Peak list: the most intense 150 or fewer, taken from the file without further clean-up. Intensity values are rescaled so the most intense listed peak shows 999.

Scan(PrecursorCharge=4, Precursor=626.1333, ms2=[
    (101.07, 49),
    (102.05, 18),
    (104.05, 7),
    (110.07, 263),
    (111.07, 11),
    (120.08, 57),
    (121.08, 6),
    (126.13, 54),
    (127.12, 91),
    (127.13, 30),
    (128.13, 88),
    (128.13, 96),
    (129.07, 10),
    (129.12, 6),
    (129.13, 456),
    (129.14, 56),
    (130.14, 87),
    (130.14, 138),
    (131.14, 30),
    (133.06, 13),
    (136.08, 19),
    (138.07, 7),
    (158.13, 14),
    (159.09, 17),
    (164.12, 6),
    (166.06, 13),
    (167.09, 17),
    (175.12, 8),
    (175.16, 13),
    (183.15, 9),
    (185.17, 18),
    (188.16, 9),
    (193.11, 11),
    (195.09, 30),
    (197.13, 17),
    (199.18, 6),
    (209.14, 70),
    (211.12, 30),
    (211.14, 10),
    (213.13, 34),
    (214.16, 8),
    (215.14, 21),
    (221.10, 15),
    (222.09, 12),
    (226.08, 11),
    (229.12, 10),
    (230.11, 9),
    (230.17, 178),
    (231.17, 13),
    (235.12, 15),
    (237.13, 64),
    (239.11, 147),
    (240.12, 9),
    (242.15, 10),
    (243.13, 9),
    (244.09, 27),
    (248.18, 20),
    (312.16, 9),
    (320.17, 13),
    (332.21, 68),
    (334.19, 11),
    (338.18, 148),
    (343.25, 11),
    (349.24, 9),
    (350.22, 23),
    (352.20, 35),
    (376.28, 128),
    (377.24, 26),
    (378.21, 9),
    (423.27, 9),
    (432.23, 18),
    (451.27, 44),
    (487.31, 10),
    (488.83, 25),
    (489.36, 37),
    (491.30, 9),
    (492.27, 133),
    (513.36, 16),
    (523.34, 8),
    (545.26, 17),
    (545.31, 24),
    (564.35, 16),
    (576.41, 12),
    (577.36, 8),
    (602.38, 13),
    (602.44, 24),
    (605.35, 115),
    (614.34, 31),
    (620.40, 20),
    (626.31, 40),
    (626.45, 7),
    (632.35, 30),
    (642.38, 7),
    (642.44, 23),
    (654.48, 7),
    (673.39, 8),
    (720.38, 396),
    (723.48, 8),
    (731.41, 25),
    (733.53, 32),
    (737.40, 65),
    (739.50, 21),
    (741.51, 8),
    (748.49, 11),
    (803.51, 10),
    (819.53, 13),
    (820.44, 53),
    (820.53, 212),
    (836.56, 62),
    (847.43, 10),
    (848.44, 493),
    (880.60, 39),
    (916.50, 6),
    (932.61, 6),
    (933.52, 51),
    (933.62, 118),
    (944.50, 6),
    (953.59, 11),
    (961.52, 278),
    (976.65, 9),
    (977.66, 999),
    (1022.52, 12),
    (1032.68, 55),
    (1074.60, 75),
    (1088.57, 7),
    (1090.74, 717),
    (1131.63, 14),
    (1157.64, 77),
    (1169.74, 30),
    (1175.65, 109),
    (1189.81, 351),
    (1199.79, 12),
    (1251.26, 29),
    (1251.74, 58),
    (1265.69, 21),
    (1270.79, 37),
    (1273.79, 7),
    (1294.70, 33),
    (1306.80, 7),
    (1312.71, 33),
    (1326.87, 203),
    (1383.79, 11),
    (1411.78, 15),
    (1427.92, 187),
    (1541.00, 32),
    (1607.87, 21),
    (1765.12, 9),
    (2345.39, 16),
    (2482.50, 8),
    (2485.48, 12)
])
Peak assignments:
376.28 y1
733.53 y2
880.60 y3
977.66 y4
1090.74 y5
1189.81 y6
1326.87 y7
1427.92 y8
1541.00 y9
377.24 b1
492.27 b2
605.35 b3
720.38 b4
848.44 b5
961.52 b6
1074.60 b7
1175.65 b8
1312.71 b9
1411.78 b10
1765.12 y11-NH3
944.50 b6-NH3
1157.64 b8-H2O
1294.70 b9-H2O
349.24 a1
577.36 a3
820.44 a5
933.52 a6
1383.79 a10
1251.26 parent 2+
183.15 int LP-CO
197.13 int IT-H2O
209.14 int HV-CO
211.12 int TH-CO
211.14 int LP
214.16 int QL-CO
215.14 int IT
221.10 int TH-H2O
229.12 int DL
237.13 int HV
239.11 int TH
242.15 int QL
244.09 int DQ
320.17 int THV-H2O
334.19 int ITH-H2O
338.18 int THV
350.22 int HVL
352.20 int ITH
451.27 int ITHV
602.38 int PFK(+229.16)
101.07 Imm-Q
110.07 Imm-H
120.08 Imm-F
230.17 intact tag
126.13 reporter
127.12 reporter
127.13 reporter
128.13 reporter
128.13 reporter
129.13 reporter
129.14 reporter
130.14 reporter
130.14 reporter
131.14 reporter
111.07 Imm-H 13C
121.08 Imm-F 13C
231.17 intact tag 13C
240.12 int TH 13C
Peptide: (+229.16)-FDLDQLITHVLPFK(+229.16)K(+229.16) (prob. 99%)
Elemental formula: C111[13C]12H196N23[15N]3O28
Theoretical neutral mass: 2500.5026 Da
Share of listed intensity explained: 80%
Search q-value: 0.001
Organism: Homo sapiens
Neutral mass: 2500.504 Da
Order not fixed by the main ion series: none

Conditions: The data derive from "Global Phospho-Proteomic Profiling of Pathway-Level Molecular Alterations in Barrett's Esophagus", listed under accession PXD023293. Sample species: Homo sapiens. Sample details: material: esophageal biopsy; multiplexed: Barrett's esophagus, paired adjacent normal and non-Barrett's control biopsies. Cleavage enzyme: trypsin. For these measurements the instrument was Q Exactive HF-X. Multiply charged fragments may be listed at their singly charged m/z, since the data were charge-deconvoluted.